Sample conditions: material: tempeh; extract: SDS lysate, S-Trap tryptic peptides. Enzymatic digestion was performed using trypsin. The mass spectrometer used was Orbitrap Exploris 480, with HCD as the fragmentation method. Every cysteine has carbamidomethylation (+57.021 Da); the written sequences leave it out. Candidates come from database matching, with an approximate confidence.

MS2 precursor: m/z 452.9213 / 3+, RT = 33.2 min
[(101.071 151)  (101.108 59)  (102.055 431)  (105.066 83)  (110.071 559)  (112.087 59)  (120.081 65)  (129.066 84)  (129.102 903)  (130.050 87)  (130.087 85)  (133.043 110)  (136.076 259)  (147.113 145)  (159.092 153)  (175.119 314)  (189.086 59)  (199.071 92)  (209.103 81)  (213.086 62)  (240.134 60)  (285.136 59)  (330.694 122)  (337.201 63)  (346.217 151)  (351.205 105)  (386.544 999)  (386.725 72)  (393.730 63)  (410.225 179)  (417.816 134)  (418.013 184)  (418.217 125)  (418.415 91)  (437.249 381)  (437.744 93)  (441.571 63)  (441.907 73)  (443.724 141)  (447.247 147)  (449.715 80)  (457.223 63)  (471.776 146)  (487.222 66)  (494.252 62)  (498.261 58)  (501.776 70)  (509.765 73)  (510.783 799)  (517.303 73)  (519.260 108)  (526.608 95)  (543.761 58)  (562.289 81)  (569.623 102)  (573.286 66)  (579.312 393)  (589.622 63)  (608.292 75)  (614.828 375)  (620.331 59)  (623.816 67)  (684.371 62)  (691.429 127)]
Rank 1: KAHFTAPSSVRR (prob. 99%)
Modified residues: none
Molecular formula: C59H97N21O16
Calculated mass: 1355.7422 Da
Precursor mass error: -0.1 ppm
Intensity explained: 45%
Cleavages seen: 7 of 11
Marked peaks:
ion	m/z
y1 +R	175.119
y6 2+	351.205
y7 2+ +A	386.725
y8 2+ +T	437.249
y9 2+ +F	510.783
y10 2+ +H	579.312
y10 3+	386.544
y11 2+ +A	614.828
y11 3+	410.225
b3 +KAH	337.201
y9-H2O 2+	501.776
a1	101.108
p-NH3 3+	447.247
int(AHFT)	457.223
immonium H	110.071
immonium R-NH3	112.087
immonium F	120.081